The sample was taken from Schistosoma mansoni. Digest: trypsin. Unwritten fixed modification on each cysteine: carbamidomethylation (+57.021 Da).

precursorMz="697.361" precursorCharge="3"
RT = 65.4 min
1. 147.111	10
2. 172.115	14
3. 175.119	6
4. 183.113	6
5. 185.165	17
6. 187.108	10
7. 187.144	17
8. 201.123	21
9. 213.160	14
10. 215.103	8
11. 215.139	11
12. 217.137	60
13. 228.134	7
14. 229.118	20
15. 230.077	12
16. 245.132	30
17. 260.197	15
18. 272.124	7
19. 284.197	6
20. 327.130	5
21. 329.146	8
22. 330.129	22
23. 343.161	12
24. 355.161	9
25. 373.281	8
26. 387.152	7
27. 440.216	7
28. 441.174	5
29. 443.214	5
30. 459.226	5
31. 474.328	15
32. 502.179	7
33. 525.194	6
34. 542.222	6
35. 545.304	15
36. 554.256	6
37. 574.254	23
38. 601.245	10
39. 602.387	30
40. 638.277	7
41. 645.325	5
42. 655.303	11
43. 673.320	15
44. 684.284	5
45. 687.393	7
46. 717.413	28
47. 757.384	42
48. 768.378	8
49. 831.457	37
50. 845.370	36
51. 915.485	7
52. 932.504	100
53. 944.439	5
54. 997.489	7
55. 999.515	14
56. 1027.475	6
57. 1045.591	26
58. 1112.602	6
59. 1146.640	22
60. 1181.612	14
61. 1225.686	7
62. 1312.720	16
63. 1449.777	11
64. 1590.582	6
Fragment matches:
147.111 y1+ +K
260.197 y2+ +L
373.281 y3+ +I
187.144 y3++
474.328 y4+ +T
602.387 y6+ +GA
717.413 y7+ +D
831.457 y8+ +N
932.504 y9+ +T
1045.591 y10+ +I
1146.640 y11+ +T
245.132 b2+ +ML
459.226 b4+ +VD
574.254 b5+ +D
673.320 b6+ +V
845.370 b8+ +GD
944.439 b9+ +V
915.485 y9-NH3+
1027.475 b10-H2O+
217.137 a2+
645.325 a6+
183.113 internal-VT-H2O
185.165 internal-LV-CO
187.108 internal-VD-CO
201.123 internal-VT
213.160 internal-LV
215.103 internal-VD
215.139 internal-TI
230.077 internal-ND
272.124 internal-DVG
330.129 internal-VDD
387.152 internal-DDVG
443.214 internal-LVDD
Sequence: MLVDDVGDVTITNDGATILK (prob. 0.99)
Modifications: none; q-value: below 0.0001
Likely interfering peptide: VELNDVLNVDNLHSLLNKPDIQER, 4+, precursor 697.62. Ions: y1+ 175.119, b2+ 229.118, y4+ 545.304, y6+ 757.384, y8+ 999.515, y9+ 1112.602, y10+ 1225.686, y11+ 1312.720, y12+ 1449.777